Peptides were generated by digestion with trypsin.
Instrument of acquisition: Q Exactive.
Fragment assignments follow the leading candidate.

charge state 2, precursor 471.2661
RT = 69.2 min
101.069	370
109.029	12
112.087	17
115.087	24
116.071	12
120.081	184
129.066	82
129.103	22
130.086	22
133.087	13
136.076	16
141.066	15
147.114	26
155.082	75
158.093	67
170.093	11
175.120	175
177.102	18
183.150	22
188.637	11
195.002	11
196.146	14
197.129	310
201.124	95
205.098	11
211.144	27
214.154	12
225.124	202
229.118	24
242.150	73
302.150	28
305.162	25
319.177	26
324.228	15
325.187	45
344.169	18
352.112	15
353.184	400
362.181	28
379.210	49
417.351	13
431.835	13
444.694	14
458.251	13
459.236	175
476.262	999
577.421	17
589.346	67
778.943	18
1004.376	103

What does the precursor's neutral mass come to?
940.518 Da, from (m/z − 1.00728) × 2.

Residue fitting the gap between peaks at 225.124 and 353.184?
For a gap of 128.060, the match is glutamine (Q), with residue mass 128.059.

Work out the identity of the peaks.
y1 +R: 175.120
y3 +GF: 379.210
y4 +P: 476.262
y5 +I: 589.346
b2 +(pyro)-QL: 225.124
b3 +Q: 353.184
y1-NH3: 158.093
y2-NH3: 305.162
y3-NH3: 362.181
y4-H2O: 458.251
y4-NH3: 459.236
a2: 197.129
a3: 325.187
PG internal: 155.082
GF-CO internal: 177.102
IP-CO internal: 183.150
GF internal: 205.098
IP internal: 211.144
LQ-CO internal: 214.154
LQ internal: 242.150
PGF internal: 302.150
Imm-R-NH3: 112.087
Imm-F: 120.081

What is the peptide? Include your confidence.
1) (pyro)-QLQIPGFR (0.99)

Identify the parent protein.
Trigger factor (tig, A0AA87TGH7, Treponema medium), residues 40 to 47.

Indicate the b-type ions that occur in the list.
b2 and b3.

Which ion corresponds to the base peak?
The peak at m/z 476.262 is y4: the last 4 residues (PGFR), charge 1+.